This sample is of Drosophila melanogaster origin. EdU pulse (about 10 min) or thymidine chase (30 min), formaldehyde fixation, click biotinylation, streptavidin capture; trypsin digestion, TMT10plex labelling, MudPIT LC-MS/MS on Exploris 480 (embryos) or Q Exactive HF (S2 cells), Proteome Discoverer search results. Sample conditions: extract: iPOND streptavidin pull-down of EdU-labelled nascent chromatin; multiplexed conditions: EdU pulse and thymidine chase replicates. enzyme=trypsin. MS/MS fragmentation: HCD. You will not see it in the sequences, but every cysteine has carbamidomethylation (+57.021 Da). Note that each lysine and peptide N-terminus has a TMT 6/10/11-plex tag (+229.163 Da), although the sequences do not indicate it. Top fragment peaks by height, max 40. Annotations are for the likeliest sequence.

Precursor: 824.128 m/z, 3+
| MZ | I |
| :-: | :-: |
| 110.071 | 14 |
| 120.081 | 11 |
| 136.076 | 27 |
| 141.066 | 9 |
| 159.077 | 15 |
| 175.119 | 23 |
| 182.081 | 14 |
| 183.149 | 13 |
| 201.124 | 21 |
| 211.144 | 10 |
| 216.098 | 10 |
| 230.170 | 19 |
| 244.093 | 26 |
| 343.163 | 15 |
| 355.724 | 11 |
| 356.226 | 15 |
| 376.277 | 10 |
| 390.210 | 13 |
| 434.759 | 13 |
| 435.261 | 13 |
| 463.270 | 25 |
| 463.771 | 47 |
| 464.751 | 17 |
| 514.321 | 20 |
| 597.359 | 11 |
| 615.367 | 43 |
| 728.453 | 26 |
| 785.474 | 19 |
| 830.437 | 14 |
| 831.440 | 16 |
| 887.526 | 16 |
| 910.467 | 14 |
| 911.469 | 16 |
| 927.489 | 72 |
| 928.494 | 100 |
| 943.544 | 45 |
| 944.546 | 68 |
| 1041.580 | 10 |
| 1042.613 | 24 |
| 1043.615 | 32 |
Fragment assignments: {"175.119": "y1", "390.210": "y3", "830.437": "y7", "927.489": "y8", "514.321": "b3", "615.367": "b4", "728.453": "b5", "785.474": "b6", "943.544": "b8", "1042.613": "b9", "910.467": "y8-NH3", "597.359": "b4-H2O", "141.066": "internal-GT-H2O", "159.077": "internal-GT", "183.149": "internal-LP-CO", "201.124": "internal-VT", "211.144": "internal-LP", "216.098": "internal-SQ", "230.170": "tag ion", "911.469": "y8-NH3 isotope"}
First choice: GNLTLGTGVVTSTLPPLTESQR
Certainty: probable, 90%
Mods: only the fixed ones; Chemical formula: C104[13C]4H185N28[15N]O36; Calculated monoisotopic mass: 2469.3642 Da; Intensity explained: 47%; Bond coverage: 10 of 21; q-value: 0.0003; Precursor neutral mass: 2469.362 Da; Specificity: one end was not made by the enzyme; Order taken from the database: G1-L3, T7-G8, V10-L14, P16-E19, S20-Q21